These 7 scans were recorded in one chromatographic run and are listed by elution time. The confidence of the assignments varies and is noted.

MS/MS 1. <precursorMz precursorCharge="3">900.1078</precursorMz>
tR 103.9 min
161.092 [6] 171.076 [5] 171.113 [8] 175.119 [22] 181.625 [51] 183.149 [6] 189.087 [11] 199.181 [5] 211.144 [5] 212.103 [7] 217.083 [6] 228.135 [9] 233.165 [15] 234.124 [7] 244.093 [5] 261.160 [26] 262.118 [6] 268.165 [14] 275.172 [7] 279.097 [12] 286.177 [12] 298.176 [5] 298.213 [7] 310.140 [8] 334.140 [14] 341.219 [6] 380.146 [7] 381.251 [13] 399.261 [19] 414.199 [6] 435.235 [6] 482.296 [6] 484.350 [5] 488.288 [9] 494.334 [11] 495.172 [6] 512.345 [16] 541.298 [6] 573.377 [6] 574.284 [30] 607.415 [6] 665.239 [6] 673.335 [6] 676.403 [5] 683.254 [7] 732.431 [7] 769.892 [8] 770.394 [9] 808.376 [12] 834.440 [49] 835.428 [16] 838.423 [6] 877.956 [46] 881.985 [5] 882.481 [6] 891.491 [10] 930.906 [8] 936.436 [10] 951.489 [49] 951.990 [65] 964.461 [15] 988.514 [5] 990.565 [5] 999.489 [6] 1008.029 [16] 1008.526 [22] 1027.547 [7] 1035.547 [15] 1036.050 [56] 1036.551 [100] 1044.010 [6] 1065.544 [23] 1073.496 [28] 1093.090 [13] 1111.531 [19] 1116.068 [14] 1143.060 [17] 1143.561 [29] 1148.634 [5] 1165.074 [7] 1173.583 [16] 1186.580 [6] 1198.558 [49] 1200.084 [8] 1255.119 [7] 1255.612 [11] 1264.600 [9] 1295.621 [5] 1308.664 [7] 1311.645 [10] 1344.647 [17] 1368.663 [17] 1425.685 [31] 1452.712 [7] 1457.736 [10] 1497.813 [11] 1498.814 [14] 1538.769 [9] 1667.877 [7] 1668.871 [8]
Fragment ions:
- 171.113: b2
- 414.199: b4
- 891.491: y8
- 990.565: y9
- 999.489: y18-H2O²⁺
- 1044.010: y19²⁺
- 1143.060: y21²⁺
- 1143.561: y21²⁺+i
- 1148.634: y11
- 1200.084: y22²⁺
- 1264.600: y23²⁺
- 1308.664: y12
Assignment: AVENPTATEIQDVC[Carbamidomethyl]SAVGLNAFLEK with a sodium ion in place of a proton (+21.982 Da) (unlocalised)
Assignment confidence: 40%
Other candidates: anything else - 60%

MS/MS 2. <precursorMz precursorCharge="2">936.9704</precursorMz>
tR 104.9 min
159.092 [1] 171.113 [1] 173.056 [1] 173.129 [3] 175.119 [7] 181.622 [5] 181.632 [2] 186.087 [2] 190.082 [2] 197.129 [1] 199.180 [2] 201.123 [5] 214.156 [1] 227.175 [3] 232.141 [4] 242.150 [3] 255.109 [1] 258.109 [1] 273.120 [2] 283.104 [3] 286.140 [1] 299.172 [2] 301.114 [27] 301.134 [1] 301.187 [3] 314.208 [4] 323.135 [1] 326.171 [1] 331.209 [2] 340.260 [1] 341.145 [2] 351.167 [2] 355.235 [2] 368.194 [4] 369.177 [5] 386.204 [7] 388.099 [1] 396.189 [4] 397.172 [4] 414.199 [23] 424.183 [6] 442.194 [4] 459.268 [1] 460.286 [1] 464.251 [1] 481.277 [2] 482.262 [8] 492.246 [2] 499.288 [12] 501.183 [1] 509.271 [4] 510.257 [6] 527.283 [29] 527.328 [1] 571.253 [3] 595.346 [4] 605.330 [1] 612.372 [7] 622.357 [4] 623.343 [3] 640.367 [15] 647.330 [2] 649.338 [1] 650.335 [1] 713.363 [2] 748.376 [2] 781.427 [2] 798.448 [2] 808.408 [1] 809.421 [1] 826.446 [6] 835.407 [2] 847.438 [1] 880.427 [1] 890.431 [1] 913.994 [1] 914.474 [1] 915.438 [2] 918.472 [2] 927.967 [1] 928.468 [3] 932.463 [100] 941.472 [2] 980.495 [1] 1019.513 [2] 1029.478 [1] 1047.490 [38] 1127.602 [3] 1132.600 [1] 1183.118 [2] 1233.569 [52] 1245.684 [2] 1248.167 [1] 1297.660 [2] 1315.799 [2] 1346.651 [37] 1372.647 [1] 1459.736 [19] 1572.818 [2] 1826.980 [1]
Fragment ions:
- 159.092: immonium W
- 173.056: b2
- 175.119: y1
- 186.087: int GQ
- 199.180: int IL-CO
- 214.156: int QI-CO
- 227.175: int IL
- 232.141: y2
- 242.150: int QI
- 273.120: a3
- 283.104: b3-H2O
- 286.140: int PST
- 299.172: int GQI
- 301.114: b3
- 331.209: y3
- 340.260: int ILL
- 355.235: int QIL
- 386.204: a4
- 396.189: b4-H2O
- 397.172: b4-NH3
- 414.199: b4
- 459.268: y4
- 499.288: a5
- 509.271: b5-H2O
- 510.257: b5-NH3
- 527.283: b5
- 612.372: a6
- 622.357: b6-H2O
- 623.343: b6-NH3
- 640.367: b6
- 647.330: y6
- 748.376: y7
- 798.448: a7
- 809.421: b7-NH3
- 826.446: b7
- 835.407: y8
- 915.438: y9-NH3
- 927.967: precursor-H2O²⁺
- 928.468: precursor-H2O²⁺+i
- 932.463: y9
- 941.472: b8
- 1029.478: y10-H2O
- 1047.490: y10
- 1233.569: y11
- 1346.651: y12
- 1459.736: y13
- 1572.818: y14
Assignment: N[Deamidated]GQILLWDPSTGMQVGR
Assignment confidence: 95%
Share of listed intensity explained: 80%

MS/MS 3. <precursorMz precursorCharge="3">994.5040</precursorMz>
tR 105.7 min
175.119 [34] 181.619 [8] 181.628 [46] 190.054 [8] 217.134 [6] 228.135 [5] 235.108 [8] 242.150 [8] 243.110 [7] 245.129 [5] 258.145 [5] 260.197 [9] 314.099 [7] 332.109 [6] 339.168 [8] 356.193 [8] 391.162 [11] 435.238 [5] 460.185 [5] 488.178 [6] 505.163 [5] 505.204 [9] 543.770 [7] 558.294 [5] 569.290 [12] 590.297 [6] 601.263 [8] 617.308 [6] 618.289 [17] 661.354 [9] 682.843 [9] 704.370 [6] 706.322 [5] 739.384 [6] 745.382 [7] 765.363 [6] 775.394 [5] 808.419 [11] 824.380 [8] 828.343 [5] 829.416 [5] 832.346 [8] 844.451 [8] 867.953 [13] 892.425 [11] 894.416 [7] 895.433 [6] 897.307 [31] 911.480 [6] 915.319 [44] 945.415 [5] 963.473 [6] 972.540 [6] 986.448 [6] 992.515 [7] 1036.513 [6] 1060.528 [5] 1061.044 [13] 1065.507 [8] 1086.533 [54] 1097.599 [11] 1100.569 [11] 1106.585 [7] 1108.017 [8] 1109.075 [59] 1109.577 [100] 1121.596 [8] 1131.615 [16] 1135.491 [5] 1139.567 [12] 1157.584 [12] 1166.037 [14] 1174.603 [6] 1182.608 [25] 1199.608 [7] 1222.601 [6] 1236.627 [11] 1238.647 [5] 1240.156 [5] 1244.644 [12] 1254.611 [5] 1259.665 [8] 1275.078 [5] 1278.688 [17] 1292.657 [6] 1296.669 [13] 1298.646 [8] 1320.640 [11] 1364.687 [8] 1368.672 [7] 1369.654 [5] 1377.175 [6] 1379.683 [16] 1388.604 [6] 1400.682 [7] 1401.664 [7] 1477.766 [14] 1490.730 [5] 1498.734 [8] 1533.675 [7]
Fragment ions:
- 235.108: a2
- 260.197: y2
- 314.099: int SED-H2O
- 332.109: int SED
- 356.193: int QNI
- 391.162: b3
- 488.178: b4-NH3
- 505.204: b4
- 543.770: y10²⁺
- 590.297: a5
- 601.263: b5-NH3
- 618.289: b5
- 706.322: y6
- 765.363: b6
- 892.425: y8
- 1086.533: y10
- 1100.569: y21-NH3²⁺
- 1109.075: y21²⁺
- 1109.577: y21²⁺+i
- 1182.608: y22²⁺
- 1199.608: y11
- 1400.682: y13
Assignment: N[Deamidated]FQNIFPPSATLHLSNIPPSVSEDDLK
Assignment confidence: 70%
Other candidates: NFQN[Deamidated]IFPPSATLHLSNIPPSVSEDDLK - 15%; anything else - 15%

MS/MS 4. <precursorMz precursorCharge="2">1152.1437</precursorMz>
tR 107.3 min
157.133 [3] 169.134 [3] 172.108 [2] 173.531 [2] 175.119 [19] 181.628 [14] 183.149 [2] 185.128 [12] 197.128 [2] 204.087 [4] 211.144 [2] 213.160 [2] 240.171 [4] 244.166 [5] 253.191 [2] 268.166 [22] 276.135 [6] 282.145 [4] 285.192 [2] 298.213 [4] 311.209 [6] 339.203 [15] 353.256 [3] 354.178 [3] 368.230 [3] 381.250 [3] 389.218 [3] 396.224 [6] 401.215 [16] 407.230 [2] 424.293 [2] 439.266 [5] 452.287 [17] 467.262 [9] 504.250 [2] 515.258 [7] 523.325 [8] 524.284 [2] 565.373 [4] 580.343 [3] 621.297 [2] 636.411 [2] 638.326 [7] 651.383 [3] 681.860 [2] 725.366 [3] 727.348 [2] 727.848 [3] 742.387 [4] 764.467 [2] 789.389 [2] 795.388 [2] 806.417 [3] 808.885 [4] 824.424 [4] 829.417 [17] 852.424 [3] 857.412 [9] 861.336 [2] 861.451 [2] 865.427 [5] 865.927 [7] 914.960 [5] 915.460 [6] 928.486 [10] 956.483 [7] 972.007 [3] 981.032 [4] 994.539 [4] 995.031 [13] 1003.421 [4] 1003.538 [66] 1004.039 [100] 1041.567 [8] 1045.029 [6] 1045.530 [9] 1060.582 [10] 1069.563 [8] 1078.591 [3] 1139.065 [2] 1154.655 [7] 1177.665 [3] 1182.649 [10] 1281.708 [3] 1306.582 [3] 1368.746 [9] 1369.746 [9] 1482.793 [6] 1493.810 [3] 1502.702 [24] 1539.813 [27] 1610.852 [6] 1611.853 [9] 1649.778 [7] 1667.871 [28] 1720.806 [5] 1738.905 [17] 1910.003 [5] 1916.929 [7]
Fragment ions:
- 157.133: a2
- 175.119: y1
- 185.128: b2
- 268.166: int IPG
- 298.213: b3
- 339.203: int AIPG
- 381.250: int IPGL
- 396.224: int PGLAG
- 401.215: y3
- 424.293: a5
- 452.287: b5
- 467.262: int PGLAGA
- 515.258: y4
- 565.373: b6
- 636.411: b7
- 725.366: y6-NH3
- 742.387: y6
- 764.467: b9
- 857.412: y7
- 861.451: y17-NH3²⁺
- 956.483: y8
- 994.539: y20-H2O²⁺
- 995.031: y20-NH3²⁺
- 1003.538: y20²⁺
- 1004.039: y20²⁺+i
- 1069.563: y9
- 1182.649: y10
- 1281.708: y11
- 1368.746: y12
- 1369.746: y12+i
- 1482.793: y13
- 1539.813: y14
- 1610.852: y15
- 1611.853: y15+i
- 1667.871: y16
- 1738.905: y17
Assignment: IAIPGLAGAGNSVLLVS[Formyl]NLNPER
Assignment confidence: 55%
Other candidates: IAIPGLAGAGNS[Formyl]VLLVSNLNPER - 20%; anything else - 25%

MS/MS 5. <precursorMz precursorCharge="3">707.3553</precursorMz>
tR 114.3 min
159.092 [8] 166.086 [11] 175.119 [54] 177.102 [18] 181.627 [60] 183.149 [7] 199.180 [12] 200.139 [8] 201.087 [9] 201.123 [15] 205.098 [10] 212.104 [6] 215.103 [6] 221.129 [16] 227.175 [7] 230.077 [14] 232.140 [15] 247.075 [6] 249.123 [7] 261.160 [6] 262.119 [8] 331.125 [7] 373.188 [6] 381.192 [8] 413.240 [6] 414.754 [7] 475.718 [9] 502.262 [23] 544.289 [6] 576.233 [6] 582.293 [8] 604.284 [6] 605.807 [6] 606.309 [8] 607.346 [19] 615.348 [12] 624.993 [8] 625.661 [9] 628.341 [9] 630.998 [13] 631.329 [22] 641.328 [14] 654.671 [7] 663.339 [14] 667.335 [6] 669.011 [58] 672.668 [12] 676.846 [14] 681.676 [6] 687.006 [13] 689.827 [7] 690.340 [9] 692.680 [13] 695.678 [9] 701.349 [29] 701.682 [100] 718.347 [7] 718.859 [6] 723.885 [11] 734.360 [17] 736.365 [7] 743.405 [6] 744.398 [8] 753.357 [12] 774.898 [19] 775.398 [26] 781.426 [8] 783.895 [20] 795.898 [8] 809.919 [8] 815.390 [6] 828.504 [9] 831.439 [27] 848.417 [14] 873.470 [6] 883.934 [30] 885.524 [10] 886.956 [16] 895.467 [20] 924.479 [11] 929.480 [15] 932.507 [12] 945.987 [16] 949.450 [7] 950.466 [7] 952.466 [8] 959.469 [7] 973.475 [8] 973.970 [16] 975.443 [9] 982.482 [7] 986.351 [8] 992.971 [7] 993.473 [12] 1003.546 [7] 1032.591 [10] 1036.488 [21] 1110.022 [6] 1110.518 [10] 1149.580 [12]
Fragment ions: -
Assignment: unassigned

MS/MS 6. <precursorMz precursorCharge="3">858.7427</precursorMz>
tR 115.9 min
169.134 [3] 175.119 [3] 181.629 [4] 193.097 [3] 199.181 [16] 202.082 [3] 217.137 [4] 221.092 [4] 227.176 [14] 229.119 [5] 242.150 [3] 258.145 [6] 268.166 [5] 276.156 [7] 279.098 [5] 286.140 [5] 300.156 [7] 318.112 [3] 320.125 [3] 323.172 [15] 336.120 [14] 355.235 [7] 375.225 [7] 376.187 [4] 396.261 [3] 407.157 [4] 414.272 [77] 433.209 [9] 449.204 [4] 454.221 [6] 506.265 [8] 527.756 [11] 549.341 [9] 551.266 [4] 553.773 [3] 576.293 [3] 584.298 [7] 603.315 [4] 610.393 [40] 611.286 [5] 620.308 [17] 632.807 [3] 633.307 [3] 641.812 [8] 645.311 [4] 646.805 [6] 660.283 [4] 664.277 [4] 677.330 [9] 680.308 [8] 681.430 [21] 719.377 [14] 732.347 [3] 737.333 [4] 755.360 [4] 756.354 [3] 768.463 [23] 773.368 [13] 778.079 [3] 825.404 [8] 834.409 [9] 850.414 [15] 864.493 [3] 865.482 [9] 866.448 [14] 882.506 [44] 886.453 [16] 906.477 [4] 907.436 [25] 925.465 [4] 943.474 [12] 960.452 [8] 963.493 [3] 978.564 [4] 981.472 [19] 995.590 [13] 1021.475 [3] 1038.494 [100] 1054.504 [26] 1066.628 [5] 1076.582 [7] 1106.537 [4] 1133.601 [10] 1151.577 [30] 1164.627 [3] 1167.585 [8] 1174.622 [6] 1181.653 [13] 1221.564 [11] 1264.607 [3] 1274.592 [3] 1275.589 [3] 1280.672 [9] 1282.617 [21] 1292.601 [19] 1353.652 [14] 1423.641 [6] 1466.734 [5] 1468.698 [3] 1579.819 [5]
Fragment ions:
- 193.097: int GY-CO
- 199.181: a2
- 221.092: int GY
- 227.176: b2
- 229.119: int VE
- 242.150: int LQ
- 258.145: y2-H2O
- 276.156: y2
- 279.098: int YD
- 286.140: int LGD
- 300.156: int EIG
- 318.112: int DAM
- 320.125: int GDF
- 336.120: int GYD
- 355.235: b3
- 375.225: y3
- 407.157: int GYDA
- 433.209: int LGDF
- 449.204: int IGYD
- 506.265: y4
- 576.293: y10²⁺
- 620.308: y5
- 632.807: y11-H2O²⁺
- 633.307: y11-H2O²⁺+i
- 641.812: y11²⁺
- 677.330: y12²⁺
- 719.377: y6
- 755.360: b7-H2O
- 773.368: b7
- 866.448: y7
- 886.453: b8
- 925.465: b9-H2O
- 943.474: b9
- 981.472: y8
- 1021.475: y9-NH3
- 1038.494: y9
- 1106.537: b10
- 1151.577: y10
- 1221.564: b11
- 1264.607: y11-H2O
- 1274.592: b12-H2O
- 1275.589: b12-H2O+i
- 1282.617: y11
- 1292.601: b12
- 1353.652: y12
- 1423.641: b13
Assignment: ILQSS[Formyl]SEIGYDAMLGDFVNMVEK
Assignment confidence: 30%
Other candidates: ILQSSS[Formyl]EIGYDAMLGDFVNMVEK - 30%; ILQS[Formyl]SSEIGYDAMLGDFVNMVEK - 30%

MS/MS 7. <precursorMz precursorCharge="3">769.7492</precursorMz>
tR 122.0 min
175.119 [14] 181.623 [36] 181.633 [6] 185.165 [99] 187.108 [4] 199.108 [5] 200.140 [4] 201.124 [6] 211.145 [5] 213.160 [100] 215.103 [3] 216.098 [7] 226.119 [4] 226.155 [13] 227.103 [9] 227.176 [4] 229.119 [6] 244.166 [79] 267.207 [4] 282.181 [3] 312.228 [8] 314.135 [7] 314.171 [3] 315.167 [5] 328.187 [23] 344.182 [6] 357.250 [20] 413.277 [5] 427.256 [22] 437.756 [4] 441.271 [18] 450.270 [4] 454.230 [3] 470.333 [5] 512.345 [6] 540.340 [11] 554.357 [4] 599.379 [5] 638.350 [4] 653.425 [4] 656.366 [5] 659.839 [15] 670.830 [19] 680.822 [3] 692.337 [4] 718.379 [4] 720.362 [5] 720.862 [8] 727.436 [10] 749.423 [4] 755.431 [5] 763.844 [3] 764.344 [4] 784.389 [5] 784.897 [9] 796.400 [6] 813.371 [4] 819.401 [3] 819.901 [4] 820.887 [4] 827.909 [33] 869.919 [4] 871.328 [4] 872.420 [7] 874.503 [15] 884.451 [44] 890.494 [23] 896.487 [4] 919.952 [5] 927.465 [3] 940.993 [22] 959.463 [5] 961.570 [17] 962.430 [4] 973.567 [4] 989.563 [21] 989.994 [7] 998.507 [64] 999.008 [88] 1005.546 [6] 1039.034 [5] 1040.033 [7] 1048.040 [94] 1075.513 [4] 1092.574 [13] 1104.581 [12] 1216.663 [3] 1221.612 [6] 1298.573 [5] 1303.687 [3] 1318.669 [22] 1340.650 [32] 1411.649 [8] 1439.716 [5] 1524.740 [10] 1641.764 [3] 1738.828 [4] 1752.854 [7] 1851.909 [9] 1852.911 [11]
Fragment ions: -
Assignment: unknown

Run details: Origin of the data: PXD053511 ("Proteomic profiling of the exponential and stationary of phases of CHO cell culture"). In terms of species, the sample is from Cricetulus griseus. Experimental condition: strain: CHO-K1GS (non-antibody producing); material: cell pellet; medium: CD FortiCHO with 4 mM L-glutamine; treatment: cycloheximide before harvest; dose: 100 µg/ml for 5 min; time: 96 h (exponential phase). Digestion protease: trypsin. For these measurements the instrument was Orbitrap Eclipse and fragmentation was done by HCD.